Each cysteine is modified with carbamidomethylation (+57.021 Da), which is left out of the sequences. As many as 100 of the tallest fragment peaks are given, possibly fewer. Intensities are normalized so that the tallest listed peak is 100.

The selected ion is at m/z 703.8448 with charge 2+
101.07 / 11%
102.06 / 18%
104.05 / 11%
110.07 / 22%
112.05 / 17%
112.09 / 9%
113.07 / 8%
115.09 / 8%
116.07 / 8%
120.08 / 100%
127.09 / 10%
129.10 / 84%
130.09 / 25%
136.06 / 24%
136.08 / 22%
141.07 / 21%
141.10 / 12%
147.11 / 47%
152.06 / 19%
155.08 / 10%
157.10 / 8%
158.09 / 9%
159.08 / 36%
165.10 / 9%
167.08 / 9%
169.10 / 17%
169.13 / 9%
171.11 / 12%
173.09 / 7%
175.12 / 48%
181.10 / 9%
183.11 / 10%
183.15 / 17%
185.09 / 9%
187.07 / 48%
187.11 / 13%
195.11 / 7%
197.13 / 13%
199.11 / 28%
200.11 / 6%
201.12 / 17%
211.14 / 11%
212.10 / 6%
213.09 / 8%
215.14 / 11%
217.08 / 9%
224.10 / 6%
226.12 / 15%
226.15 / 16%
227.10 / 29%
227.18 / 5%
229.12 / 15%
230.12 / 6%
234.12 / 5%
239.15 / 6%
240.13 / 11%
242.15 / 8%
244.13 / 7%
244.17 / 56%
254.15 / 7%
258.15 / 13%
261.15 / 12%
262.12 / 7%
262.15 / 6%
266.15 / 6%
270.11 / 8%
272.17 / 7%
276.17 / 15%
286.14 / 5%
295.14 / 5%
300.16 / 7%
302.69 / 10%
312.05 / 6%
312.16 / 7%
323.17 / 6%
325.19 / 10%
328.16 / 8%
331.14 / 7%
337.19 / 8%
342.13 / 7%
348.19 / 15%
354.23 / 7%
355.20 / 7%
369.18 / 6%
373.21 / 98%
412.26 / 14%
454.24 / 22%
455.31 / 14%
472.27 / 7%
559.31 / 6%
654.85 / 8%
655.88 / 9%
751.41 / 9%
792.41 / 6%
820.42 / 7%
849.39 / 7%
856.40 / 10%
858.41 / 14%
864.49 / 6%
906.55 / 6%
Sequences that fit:
1. GELDTANFSVPEK, probability 0.99
PTMs: none | Precursor error: +1.8 ppm | Backbone bonds with an ion: 7 of 12 | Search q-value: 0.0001 | Protein: Valine--tRNA ligase, mitochondrial (cyt-20, P28350) | Position in protein: 802-814 | Measured neutral mass: 1405.675 Da | Residues the ladder does not order: G1-E2, D4-A6, N7-F8, P11-E12
Marked peaks:
120.08  immonium F
373.21  y3
129.10  y1-H2O
187.07  b2
147.11  y1
159.08  a2
130.09  y1-NH3
102.06  immonium E
258.15  y2-H2O
820.42  y7
355.20  y3-H2O
472.27  y4
300.16  b3
559.31  y5

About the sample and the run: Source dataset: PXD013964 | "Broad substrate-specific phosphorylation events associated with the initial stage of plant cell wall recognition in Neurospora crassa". The sample material stems from Neurospora crassa. The protease used was trypsin. Data were collected on Q Exactive.